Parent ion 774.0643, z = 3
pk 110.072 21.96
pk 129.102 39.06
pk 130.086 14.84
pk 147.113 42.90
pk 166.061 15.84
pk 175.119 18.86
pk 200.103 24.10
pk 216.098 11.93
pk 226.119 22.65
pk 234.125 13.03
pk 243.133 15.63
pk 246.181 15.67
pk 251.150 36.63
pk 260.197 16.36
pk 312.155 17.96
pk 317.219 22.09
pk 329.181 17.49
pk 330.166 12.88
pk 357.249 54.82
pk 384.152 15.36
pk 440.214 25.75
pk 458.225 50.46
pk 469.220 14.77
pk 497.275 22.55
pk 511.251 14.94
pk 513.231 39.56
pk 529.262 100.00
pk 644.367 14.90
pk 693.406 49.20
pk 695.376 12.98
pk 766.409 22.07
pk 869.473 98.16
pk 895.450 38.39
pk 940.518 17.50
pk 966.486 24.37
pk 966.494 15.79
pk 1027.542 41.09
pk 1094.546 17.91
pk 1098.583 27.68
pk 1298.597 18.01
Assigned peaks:
147.113,y1
260.197,y2
357.249,y3
644.367,y6
869.473,y8
940.518,y9
1027.542,y10
1098.583,y11
329.181,b3
497.275,b5
695.376,b7
766.409,b8
895.450,b9
966.486,b10
1094.546,b11
129.102,y1-H2O
130.086,y1-NH3
312.155,b3-NH3
200.103,internal-AQ
226.119,internal-PQ
513.231,internal-PQTAD
First choice: KAEPAPTAEAQQASAPQTADPLK
Confidence: near certain, 99%
Mods: none; Elemental formula: C99H162N28O36; Theoretical neutral mass: 2319.1707 Da; Precursor mass error: +0.2 ppm; Explained intensity: 56%; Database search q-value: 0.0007; Precursor neutral mass: 2319.171 Da; Residues the ladder does not order: K1-E3, P4-A5, P6-T7, P16-Q17, T18-D20

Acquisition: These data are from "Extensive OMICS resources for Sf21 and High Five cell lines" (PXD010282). Species listed for the study: Spodoptera frugiperda and Trichoplusia ni. Experimental condition: strain: Sf21; material: cells; extract: tryptic peptides, high pH reversed-phase prefractionated; method: MaxQuant Andromeda peak list, HCD FTMS. Protease used: trypsin. Multiply charged fragments may be listed at their singly charged m/z, since the data were charge-deconvoluted.